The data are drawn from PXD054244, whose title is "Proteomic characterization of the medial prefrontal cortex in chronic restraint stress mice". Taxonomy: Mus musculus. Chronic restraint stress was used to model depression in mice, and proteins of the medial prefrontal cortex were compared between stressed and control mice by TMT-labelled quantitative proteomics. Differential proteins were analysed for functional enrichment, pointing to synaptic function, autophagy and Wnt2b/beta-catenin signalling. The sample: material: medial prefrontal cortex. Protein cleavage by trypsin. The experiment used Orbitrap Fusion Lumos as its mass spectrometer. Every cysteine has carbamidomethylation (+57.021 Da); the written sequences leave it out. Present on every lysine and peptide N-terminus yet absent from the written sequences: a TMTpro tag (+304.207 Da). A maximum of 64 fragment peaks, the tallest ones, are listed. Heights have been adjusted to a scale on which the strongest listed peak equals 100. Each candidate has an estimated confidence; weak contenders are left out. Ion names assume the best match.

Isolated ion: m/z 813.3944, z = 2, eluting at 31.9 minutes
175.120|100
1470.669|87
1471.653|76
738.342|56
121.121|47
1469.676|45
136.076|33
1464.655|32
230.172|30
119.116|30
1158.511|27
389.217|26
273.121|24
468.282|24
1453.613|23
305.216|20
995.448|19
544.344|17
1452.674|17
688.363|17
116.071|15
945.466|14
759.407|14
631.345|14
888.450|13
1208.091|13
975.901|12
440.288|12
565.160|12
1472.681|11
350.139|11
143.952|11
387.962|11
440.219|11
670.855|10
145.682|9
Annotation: 136.076 is Y immonium | 175.120 is y1 | 273.121 is y2-17 | 305.216 is cleaved tag | 350.139 is internal EGY | 389.217 is y3 | 440.288 is a1 | 468.282 is b1 | 631.345 is b2 | 688.363 is b3 | 738.342 is y6 | 759.407 is b4 | 888.450 is b5 | 945.466 is b6 | 995.448 is y9 | 1158.511 is y10
Putative IDs:
#1 YYGAEGYEVDR 0.99
Modified residues: only the fixed ones
Chemical formula: C67[13C]7H105N15[15N]2O24
Bonds covered: 8 of 10
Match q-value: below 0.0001
Protein: ATP-binding cassette sub-family B member 6 (Abcb6, Q9DC29)
Order not shown by the fragments: Y7-E8, V9-D10